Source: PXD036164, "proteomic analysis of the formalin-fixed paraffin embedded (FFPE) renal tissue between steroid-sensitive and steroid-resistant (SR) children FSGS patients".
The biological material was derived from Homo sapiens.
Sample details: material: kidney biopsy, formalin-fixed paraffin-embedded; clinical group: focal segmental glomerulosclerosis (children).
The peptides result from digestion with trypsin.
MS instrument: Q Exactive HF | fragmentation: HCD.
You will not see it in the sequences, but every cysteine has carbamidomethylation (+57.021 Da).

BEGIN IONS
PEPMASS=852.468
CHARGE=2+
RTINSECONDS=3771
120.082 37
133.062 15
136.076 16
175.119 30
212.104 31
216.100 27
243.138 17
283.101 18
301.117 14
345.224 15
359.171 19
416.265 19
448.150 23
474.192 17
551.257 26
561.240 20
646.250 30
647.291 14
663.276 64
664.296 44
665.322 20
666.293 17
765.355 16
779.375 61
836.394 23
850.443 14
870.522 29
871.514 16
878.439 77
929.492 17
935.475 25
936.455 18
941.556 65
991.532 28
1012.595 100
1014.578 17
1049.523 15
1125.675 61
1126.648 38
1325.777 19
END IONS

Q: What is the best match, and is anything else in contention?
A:
1. NTM(diox)SLLAANNLLAGLR (90%)

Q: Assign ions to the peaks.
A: y1 (175.119), y3 (345.224), y4 (416.265), y8 (870.522), y9 (941.556), y10 (1012.595), y11 (1125.675), y13 (1325.777), b2 (216.100), b4-H2O (448.150), b5-H2O (561.240)